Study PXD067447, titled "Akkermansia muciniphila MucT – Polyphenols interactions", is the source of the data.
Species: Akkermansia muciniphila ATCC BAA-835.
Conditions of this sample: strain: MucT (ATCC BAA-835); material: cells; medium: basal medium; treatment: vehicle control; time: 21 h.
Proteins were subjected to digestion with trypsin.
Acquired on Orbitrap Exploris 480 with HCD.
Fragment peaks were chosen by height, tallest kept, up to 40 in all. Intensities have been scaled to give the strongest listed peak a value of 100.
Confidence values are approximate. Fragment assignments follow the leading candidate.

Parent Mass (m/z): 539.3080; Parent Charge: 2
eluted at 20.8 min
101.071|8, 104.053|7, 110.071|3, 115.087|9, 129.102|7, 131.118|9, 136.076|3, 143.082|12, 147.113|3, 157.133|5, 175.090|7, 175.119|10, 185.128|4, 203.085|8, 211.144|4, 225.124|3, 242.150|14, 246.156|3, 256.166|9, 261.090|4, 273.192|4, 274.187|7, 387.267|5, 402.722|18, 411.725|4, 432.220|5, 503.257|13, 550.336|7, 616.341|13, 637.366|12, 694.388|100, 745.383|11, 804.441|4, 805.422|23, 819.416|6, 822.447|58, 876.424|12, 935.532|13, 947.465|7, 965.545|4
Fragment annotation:
101.071  Imm-Q
115.087  a(2)
136.076  Imm-Y
143.082  b(2)
157.133  int. AL-CO
175.119  y(1)
185.128  int. AL
242.150  int. LQ
256.166  b(3)
274.187  y(2)
387.267  y(3)
402.722  y(7)-H2O^2+
411.725  y(7)^2+
550.336  y(4)
637.366  y(5)
694.388  y(6)
805.422  y(7)-NH3
822.447  y(7)
935.532  y(8)
Match: AALQGSYIVR (almost certain, 99%)
Modified residues: none; Formula: C48H80N14O14; Theoretical neutral mass: 1076.5978 Da; Matched intensity: 70%; Organism: Akkermansia muciniphila; Measured neutral mass: 1076.601 Da; Residues whose order the peaks leave open: none
Likely co-fragmented peptide: MAMELAGEAR (2+), giving b(2) 203.085, y(2) 246.156, y(4) 432.220, y(5) 503.257, y(6) 616.341, y(7) 745.383, y(8) 876.424, y(9) 947.465